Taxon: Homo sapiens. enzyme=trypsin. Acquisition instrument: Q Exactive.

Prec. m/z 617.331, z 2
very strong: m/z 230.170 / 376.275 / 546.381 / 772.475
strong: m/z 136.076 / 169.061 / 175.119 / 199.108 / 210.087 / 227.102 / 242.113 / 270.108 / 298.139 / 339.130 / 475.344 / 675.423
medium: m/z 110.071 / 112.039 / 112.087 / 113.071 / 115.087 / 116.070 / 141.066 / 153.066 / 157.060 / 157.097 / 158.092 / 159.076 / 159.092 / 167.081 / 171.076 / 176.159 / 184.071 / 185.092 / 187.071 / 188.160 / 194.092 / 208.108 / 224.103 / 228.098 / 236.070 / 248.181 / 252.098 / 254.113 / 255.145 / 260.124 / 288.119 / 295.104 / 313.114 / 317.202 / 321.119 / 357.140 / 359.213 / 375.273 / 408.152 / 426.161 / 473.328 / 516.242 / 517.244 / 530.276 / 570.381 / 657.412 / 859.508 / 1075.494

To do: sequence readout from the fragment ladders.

Precursor m/z 617.331 at 2+ works out to 1232.647 Da neutral mass.

y series | from C-terminus | start H2O + H+ (19.018):
y1 376.275: +357.257 = K(+229.16)
y2 475.344: +99.069 = V
y3 546.381: +71.037 = A
y4 675.423: +129.042 = E
y5 772.475: +97.052 = P
y6 859.508: +87.033 = S
Final y -> MH+: 374.15 = a gap, left open

b ions: N-terminus first, starting mass one proton (1.007):
b ion 187.071: +186.064 = a mass that would fit W, or A + D, or E + G
b ion 288.119: +101.048 = T

The complement of y 859.508 lies 87.03 from b 288.119: S

Partial sequence: <186.064>TSSPEAVK(+229.16).

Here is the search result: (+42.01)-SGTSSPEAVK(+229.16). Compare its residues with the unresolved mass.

186.064: (+42.01)-SG, 186.064 by calculation
Total: 1232.645 Da calculated, 1232.647 Da from the precursor.

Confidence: almost certain, 99%
Annotation: 376.28 y1; 230.17 cleaved tag; 546.38 y3; 772.48 y5; 475.34 y2; 675.42 y4; 169.06 b2-H2O; 227.10 internal-PE; 298.14 internal-PEA; 270.11 b3-H2O; 199.11 internal-PE-CO; 288.12 b3; 357.14 b4-H2O; 657.41 y4-H2O; 260.12 a3; 157.10 internal-SP-CO; 167.08 internal-SP-H2O; 185.09 internal-SP; 859.51 y6; 159.08 a2; 187.07 b2